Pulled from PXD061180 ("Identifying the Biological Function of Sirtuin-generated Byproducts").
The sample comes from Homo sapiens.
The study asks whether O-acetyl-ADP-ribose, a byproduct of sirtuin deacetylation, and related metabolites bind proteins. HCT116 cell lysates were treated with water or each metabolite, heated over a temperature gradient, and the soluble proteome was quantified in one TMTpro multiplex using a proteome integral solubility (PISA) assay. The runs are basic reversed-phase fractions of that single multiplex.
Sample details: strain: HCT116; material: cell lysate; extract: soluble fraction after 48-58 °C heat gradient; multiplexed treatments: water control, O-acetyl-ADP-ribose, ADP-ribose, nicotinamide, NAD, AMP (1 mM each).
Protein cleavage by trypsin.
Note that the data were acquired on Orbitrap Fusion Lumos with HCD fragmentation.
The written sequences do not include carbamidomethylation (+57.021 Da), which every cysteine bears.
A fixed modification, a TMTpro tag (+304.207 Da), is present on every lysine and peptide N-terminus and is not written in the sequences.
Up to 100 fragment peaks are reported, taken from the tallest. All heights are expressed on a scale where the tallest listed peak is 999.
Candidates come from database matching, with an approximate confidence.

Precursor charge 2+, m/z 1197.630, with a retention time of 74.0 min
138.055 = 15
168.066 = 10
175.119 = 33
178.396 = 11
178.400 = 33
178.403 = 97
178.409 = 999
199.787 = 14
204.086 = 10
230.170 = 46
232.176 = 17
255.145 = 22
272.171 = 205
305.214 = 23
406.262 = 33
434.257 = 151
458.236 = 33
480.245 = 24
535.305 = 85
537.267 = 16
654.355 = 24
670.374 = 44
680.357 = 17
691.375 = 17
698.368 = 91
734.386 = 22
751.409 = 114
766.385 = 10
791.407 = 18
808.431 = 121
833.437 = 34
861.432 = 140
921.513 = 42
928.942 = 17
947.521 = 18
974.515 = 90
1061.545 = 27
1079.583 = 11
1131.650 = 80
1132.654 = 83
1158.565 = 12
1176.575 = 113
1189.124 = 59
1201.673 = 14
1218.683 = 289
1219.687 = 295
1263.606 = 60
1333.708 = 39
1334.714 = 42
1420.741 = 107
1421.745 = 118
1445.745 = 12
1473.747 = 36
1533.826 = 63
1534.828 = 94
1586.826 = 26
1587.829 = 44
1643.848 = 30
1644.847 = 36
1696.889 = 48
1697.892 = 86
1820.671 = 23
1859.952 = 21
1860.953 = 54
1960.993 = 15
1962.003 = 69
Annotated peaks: y1 +R = 175.12 | y2 +P = 272.17 | y4 +GE = 458.24 | y6 +PV = 654.36 | y7 +P = 751.41 | y8 +G = 808.43 | y9 +L = 921.51 | y11 +PL = 1131.65 | y12 +S = 1218.68 | y13 +D = 1333.71 | y14 +S = 1420.74 | y15 +L = 1533.83 | y16 +Y = 1696.89 | y17 +Y = 1859.95 | y18 +T = 1960.99 | b1 +E = 434.26 | b2 +T = 535.31 | b3 +Y = 698.37 | b4 +Y = 861.43 | b5 +L = 974.52 | b6 +S = 1061.55 | b7 +D = 1176.58 | b8 +S = 1263.61 | b10 +PL = 1473.75 | b11 +L = 1586.83 | b12 +G = 1643.85 | y2-17 = 255.15 | y7-17 = 734.39 | y8-17 = 791.41 | b3-18 = 680.36 | b7-18 = 1158.57 | a1 = 406.26 | a3 = 670.37 | a4 = 833.44 | a10 = 1445.75 | prec-17^2 = 1189.12 | PPVGE internal = 480.25 | cleaved tag = 305.21 | y11+i = 1132.65 | y12+i = 1219.69 | y13+i = 1334.71 | y14+i = 1421.75 | y15+i = 1534.83 | b11+i = 1587.83 | b12+i = 1644.85 | y16+i = 1697.89
Proposed peptides:
- ETYYLSDSPLLGPPVGEPR (very strong)
Mods: only the fixed ones
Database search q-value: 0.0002
Residues whose order the peaks leave open: P9-L10, P14-V15, G16-E17